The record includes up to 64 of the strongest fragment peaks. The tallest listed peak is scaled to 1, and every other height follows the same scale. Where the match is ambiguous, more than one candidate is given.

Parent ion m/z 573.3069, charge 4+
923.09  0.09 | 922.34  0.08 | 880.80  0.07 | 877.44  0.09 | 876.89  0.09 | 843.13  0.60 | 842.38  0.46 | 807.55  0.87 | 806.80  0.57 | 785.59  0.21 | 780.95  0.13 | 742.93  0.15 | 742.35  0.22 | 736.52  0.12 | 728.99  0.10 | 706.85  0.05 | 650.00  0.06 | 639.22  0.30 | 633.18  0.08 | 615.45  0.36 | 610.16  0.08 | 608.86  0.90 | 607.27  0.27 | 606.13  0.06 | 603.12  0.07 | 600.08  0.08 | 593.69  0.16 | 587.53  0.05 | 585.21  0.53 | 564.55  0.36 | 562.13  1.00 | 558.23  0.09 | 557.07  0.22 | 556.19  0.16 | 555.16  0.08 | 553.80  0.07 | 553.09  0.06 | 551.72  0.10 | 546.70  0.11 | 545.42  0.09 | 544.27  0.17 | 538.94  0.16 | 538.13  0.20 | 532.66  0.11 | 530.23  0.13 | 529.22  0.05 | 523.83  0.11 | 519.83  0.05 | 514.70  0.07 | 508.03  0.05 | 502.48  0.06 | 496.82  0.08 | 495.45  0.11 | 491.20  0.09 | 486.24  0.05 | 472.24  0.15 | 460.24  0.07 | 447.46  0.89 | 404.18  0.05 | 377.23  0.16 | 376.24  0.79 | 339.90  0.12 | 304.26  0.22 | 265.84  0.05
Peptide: (tmt)-FGDVGADTLGHIAEAC(cam)AK(tmt) (confidence 99%)
Calculated mass: 2289.1829 Da | Observed mass: 2289.198 Da | Residues whose order the peaks leave open: F1-T8, G10-I12
Assigned peaks:
923.09  0.09 <unassigned> | 922.34  0.08 <b(16)++> | 880.80  0.07 <unassigned> | 877.44  0.09 <unassigned> | 876.89  0.09 <unassigned> | 843.13  0.60 <unassigned> | 842.38  0.46 <b(15)++> | 807.55  0.87 <y(5)> | 806.80  0.57 <b(14)++> | 785.59  0.21 <unassigned> | 780.95  0.13 <unassigned> | 742.93  0.15 <unassigned> | 742.35  0.22 <b(13)++> | 736.52  0.12 <unassigned> | 728.99  0.10 <unassigned> | 706.85  0.05 <b(12)++> | 650.00  0.06 <y(10)++> | 639.22  0.30 <unassigned> | 633.18  0.08 <unassigned> | 615.45  0.36 <unassigned> | 610.16  0.08 <unassigned> | 608.86  0.90 <unassigned> | 607.27  0.27 <y(3)> | 606.13  0.06 <unassigned> | 603.12  0.07 <unassigned> | 600.08  0.08 <unassigned> | 593.69  0.16 <y(9)++> | 587.53  0.05 <unassigned> | 585.21  0.53 <unassigned> | 564.55  0.36 <unassigned> | 562.13  1.00 <unassigned> | 558.23  0.09 <unassigned> | 557.07  0.22 <unassigned> | 556.19  0.16 <unassigned> | 555.16  0.08 <unassigned> | 553.80  0.07 <unassigned> | 553.09  0.06 <unassigned> | 551.72  0.10 <unassigned> | 546.70  0.11 <unassigned> | 545.42  0.09 <unassigned> | 544.27  0.17 <unassigned> | 538.94  0.16 <unassigned> | 538.13  0.20 <unassigned> | 532.66  0.11 <unassigned> | 530.23  0.13 <unassigned> | 529.22  0.05 <unassigned> | 523.83  0.11 <unassigned> | 519.83  0.05 <unassigned> | 514.70  0.07 <unassigned> | 508.03  0.05 <unassigned> | 502.48  0.06 <unassigned> | 496.82  0.08 <unassigned> | 495.45  0.11 <unassigned> | 491.20  0.09 <unassigned> | 486.24  0.05 <unassigned> | 472.24  0.15 <unassigned> | 460.24  0.07 <unassigned> | 447.46  0.89 <y(2)> | 404.18  0.05 <y(5)++> | 377.23  0.16 <unassigned> | 376.24  0.79 <y(1)> | 339.90  0.12 <y(4)++> | 304.26  0.22 <y(3)++> | 265.84  0.05 <unassigned>

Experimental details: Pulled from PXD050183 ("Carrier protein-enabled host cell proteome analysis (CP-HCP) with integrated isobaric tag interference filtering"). organism=Escherichia coli. The study tests how a high-abundance recombinant protein (BSA) interferes with quantification of E. coli host cell proteins in TMT-multiplexed carrier-proteome experiments. It compares MS2 and MS3 (SPS with real-time search) acquisition methods and introduces an interference detection channel to flag co-isolation and co-fragmentation. Sample details: strain: DH5-alpha; material: cell lysate digest; medium: LB broth. Enzymatic digestion was performed using trypsin. The peptide ions were fragmented by CID; the mass spectrometer was Orbitrap Fusion. Fragment tolerance: 0.5 m/z.